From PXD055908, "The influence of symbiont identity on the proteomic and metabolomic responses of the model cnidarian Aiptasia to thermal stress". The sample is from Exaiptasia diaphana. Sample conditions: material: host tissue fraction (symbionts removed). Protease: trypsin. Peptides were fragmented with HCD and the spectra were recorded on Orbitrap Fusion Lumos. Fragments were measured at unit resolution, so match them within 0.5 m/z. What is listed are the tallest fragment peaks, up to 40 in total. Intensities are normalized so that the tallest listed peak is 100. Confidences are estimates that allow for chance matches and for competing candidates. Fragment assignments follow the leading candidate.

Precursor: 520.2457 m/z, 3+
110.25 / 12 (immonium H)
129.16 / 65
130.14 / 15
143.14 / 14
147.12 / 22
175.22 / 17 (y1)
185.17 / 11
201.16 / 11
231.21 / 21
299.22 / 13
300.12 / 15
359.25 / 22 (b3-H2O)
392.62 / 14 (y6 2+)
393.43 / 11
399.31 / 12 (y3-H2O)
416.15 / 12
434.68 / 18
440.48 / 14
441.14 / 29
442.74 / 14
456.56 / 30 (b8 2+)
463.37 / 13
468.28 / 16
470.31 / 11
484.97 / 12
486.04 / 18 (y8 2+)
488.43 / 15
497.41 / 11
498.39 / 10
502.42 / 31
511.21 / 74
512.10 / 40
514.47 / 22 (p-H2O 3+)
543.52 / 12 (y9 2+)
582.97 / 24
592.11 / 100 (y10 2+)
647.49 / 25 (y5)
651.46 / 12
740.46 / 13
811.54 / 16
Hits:
#1 (pyro)-QKHPDADHETIER (prob. 0.99)
Calculated mass: 1557.7172 Da; Bond coverage: 6 of 12; Taxon: Exaiptasia diaphana; Residues whose order the peaks leave open: Q1-H3, A6-D7, E9-E12